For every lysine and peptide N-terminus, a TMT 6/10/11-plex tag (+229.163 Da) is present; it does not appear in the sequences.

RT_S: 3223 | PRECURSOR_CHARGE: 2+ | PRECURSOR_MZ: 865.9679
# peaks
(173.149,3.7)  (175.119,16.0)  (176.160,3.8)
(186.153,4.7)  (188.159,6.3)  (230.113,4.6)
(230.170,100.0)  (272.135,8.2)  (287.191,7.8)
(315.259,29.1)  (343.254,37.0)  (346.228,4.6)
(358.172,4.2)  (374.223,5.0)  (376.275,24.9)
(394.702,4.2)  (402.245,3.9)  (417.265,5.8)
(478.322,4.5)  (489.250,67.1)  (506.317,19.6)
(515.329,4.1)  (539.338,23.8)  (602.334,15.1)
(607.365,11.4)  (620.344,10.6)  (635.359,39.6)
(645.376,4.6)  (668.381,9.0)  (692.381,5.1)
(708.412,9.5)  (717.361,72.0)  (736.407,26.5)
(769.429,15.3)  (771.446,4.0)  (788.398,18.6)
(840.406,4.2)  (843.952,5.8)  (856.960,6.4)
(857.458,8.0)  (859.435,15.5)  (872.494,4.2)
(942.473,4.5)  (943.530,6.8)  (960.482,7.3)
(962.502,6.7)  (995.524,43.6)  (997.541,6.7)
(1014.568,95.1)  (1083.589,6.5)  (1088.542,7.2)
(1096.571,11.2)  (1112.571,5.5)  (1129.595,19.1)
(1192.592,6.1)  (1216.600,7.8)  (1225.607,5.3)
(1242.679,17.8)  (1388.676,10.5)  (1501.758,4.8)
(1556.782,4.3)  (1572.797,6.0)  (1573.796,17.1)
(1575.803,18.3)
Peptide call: IYETPETEYK - 0.99
Modified residues: only the fixed ones
Precursor error: +1.9 ppm
Share of listed intensity explained: 45%
Bonds covered: 8 of 9
Observed mass: 1729.921 Da
Order not fixed by the main ion series: P5-E6
Assignments: {"y1": 376.275, "y2": 539.338, "y3": 668.381, "y4": 769.429, "y6": 995.524, "y7": 1096.571, "y8": 1225.607, "y9": 1388.676, "b1": 343.254, "b2": 506.317, "b3": 635.359, "b4": 736.407, "b6": 962.502, "b8": 1192.592, "a1": 315.259, "a2": 478.322, "a3": 607.365, "a4": 708.412, "precursor-18(2+)": 856.960, "precursor-17(2+)": 857.458, "intact tag": 230.170}

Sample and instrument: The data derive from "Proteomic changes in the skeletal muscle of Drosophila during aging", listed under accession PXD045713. The sample material stems from Drosophila melanogaster. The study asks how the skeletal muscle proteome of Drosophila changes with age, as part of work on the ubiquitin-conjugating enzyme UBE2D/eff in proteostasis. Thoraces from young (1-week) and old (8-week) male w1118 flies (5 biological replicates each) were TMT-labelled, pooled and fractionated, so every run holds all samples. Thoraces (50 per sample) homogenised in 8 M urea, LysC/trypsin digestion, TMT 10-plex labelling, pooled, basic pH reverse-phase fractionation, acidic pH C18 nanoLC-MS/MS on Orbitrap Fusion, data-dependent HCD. The sample was digested using trypsin. The mass spectrometer used was Orbitrap Fusion, with HCD as the fragmentation method.